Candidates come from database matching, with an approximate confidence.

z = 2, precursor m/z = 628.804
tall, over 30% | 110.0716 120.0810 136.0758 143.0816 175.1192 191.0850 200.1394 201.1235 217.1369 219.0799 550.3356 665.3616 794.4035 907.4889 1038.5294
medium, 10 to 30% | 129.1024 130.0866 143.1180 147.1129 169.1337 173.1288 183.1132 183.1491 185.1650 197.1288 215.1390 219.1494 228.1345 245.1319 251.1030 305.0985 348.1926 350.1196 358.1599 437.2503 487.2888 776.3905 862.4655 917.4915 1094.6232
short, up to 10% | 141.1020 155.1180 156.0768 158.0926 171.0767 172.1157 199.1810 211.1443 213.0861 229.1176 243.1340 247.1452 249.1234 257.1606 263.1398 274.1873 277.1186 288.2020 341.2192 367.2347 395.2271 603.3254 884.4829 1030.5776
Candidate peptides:
  SMMLEDLYVR [low]
  AM[+15.9949]MLEDLYVR [very low]
More than one sequence is compatible with the scan.
Neutral mass: 1255.593 Da
Peak labels (top candidate): imm. Y = 136.08 | y_1-NH3 = 158.09 | y_1 = 175.12 | a_2 = 191.09 | internal-DL-CO = 201.12 | internal-LE-CO = 215.14 | internal-ML-CO = 217.14 | b_2 = 219.08 | internal-DL = 229.12 | internal-LE = 243.13 | internal-ML = 245.13 | y_2-NH3 = 257.16 | internal-YV = 263.14 | y_2 = 274.19 | b_3 = 350.12 | internal-LED = 358.16 | y_3 = 437.25 | y_4 = 550.34 | y_5 = 665.36 | y_6-H2O = 776.39 | y_6 = 794.40 | y_7 = 907.49 | y_8 = 1038.53

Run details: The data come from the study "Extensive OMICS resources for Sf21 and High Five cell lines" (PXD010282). Species in the dataset: Spodoptera frugiperda and Trichoplusia ni. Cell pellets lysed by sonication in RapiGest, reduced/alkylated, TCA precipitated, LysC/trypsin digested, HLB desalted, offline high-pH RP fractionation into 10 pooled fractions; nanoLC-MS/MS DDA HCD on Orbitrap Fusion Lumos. Protease used: trypsin. Fragment peaks have been charge-reduced to 1+ wherever their charge could be determined.